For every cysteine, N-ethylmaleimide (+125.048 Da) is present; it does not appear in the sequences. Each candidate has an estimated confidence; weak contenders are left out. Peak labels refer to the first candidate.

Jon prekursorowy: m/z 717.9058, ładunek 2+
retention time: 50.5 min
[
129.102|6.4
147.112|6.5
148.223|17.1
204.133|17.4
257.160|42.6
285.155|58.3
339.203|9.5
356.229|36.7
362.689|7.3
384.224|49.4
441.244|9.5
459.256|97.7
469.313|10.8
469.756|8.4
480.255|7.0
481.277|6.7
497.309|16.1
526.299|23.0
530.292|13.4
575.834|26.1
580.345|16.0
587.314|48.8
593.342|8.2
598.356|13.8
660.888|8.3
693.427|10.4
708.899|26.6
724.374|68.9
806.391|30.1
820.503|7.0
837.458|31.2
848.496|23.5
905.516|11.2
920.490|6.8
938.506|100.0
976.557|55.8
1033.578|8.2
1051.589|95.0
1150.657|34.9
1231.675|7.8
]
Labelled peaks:
y(1) +K	147.11
y(2) +G	204.13
y(5) +PGT	459.26
y(6) +A	530.29
y(7) +G	587.31
y(8) +H	724.37
y(8)^2+	362.69
y(9) +L	837.46
y(10) +T	938.51
y(10)^2+	469.76
y(11) +I	1051.59
y(11)^2+	526.30
y(12) +V	1150.66
y(12)^2+	575.83
y(14)^2+ +GL	660.89
b(4)	285.16
b(5) +V	384.22
b(6) +I	497.31
b(7) +T	598.36
b(9) +LH	848.50
b(10) +G	905.52
b(11) +A	976.56
b(14) +PGT	1231.68
y(1)-18	129.10
y(5)-18	441.24
y(10)-18	920.49
y(11)-18	1033.58
b(7)-18	580.35
b(8)-18	693.43
a(4)	257.16
a(5)	356.23
a(6)	469.31
a(9)	820.50
prec-18^2+	708.90
Putative IDs: {"GGGLVITLHGAPGTGK": "99%"}
PTMs: none | Monoisotopic mass: 1433.7991 Da | Matched intensity: 93% | Backbone bonds with an ion: 11 of 15 | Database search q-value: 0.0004 | Order not fixed by the main ion series: G3-L4, P12-T14

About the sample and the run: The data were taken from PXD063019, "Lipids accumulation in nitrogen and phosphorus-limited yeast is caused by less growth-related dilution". Organisms in this study: Yarrowia lipolytica and Rhodotorula toruloides. Recorded for this sample: strain: IFO0880; material: cells; method: label-free data-dependent acquisition, Orbitrap Fusion Lumos. Cleavage enzyme: trypsin. Fragment ions were generated by HCD.